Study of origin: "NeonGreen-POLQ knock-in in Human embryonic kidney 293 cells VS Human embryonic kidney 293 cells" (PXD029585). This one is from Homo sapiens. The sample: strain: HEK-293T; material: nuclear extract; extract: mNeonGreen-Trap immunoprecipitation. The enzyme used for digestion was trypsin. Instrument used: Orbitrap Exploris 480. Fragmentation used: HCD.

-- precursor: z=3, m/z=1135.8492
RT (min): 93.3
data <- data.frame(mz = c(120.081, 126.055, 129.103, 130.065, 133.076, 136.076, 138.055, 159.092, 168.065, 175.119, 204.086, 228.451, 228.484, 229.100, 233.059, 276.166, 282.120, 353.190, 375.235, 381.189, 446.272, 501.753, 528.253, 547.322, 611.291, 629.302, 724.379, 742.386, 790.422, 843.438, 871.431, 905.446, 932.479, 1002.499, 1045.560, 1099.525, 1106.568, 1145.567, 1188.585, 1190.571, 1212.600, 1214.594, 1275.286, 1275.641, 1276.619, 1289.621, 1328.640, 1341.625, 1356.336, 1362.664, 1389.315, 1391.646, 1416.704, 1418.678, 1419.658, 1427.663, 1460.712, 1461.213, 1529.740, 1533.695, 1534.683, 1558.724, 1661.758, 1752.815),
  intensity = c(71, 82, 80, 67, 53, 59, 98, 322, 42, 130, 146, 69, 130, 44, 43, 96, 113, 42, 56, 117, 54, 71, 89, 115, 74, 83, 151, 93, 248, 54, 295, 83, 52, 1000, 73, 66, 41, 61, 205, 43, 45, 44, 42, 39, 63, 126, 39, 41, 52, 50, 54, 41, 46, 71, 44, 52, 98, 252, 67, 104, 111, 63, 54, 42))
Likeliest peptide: SGHVFTIEPMICEGGWQDETWPDGWTAVTR
Estimated confidence: very strong, 99%
Competing matches: nothing close
Modified residues: none | Matched intensity: 64% | Cleavages seen: 21 of 29 | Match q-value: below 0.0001 | Protein match: Methionine aminopeptidase 1 (METAP1, P53582) | Species: Homo sapiens | Precursor neutral mass: 3404.526 Da
Annotated peaks:
| m/z | ion |
|---|---|
| 175.12 | y1 |
| 276.17 | y2 |
| 375.24 | y3 |
| 446.27 | y4 |
| 547.32 | y5 |
| 790.42 | y7 |
| 905.45 | y8 |
| 1002.50 | y9 |
| 501.75 | y9^2 |
| 1188.59 | y10 |
| 1289.62 | y11 |
| 1418.68 | y12 |
| 1533.70 | y13 |
| 1661.76 | y14 |
| 282.12 | b3 |
| 381.19 | b4 |
| 528.25 | b5 |
| 629.30 | b6 |
| 742.39 | b7 |
| 871.43 | b8 |
| 1099.53 | b10 |
| 1212.60 | b11 |
| 611.29 | b6-H2O |
| 724.38 | b7-H2O |
| 353.19 | a4 |
| 843.44 | a8 |
| 229.10 | internal PM |
| 233.06 | internal CE |
| 120.08 | Imm-F |
| 159.09 | Imm-W |